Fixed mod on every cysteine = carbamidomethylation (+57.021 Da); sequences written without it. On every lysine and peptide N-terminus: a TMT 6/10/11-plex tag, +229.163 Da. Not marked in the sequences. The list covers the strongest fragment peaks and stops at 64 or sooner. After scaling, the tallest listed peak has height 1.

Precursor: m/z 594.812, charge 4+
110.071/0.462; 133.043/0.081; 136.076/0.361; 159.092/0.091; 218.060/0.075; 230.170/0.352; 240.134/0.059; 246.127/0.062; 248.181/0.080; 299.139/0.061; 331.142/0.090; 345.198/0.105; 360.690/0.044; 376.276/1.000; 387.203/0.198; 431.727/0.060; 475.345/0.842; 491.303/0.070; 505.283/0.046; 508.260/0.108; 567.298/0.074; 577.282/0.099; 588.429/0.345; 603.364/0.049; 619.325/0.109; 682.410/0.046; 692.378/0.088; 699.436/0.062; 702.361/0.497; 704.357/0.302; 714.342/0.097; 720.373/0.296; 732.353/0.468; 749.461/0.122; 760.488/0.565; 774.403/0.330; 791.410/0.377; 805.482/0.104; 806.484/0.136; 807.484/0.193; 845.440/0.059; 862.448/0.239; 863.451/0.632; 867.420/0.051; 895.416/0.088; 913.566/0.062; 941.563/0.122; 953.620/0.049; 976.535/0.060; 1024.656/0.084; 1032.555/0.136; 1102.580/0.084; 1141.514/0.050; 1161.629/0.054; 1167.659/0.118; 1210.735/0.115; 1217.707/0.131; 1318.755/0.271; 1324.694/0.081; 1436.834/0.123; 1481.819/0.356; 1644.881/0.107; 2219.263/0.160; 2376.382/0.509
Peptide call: DYSHYYTTIQDLRDK - confident, 99%
PTMs: only the fixed ones | Formula: C101[13C]8H164N24[15N]2O33 | Monoisotopic mass: 2375.2163 Da | Matched intensity: 41% | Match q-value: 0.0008 | Protein: Keratin, type I cytoskeletal 19 (KRT19, P08727) | Position in protein: 126-140 | Stretches of unproven order: S3-H4, T8-D11, L12-R13
Fragment ions:
* 376.276 = y1
* 491.303 = y2
* 760.488 = y4
* 1217.707 = y8
* 1318.755 = y9
* 1481.819 = y10
* 1644.881 = y11
* 345.198 = b1
* 508.260 = b2
* 732.353 = b4
* 895.416 = b5
* 577.282 = b3-H2O
* 714.342 = b4-H2O
* 1141.514 = b7-H2O
* 567.298 = a3
* 704.357 = a4
* 867.420 = a5
* 110.071 = Imm-H
* 136.076 = Imm-Y
* 230.170 = whole tag

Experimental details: The material is from Homo sapiens. Sample details: material: esophageal biopsy; multiplexed: Barrett's esophagus, paired adjacent normal and non-Barrett's control biopsies. Proteins were cut into peptides with trypsin. Spectra from Q Exactive HF-X. The peak lists were processed by MaxQuant, which moves fragments of known charge to their 1+ m/z.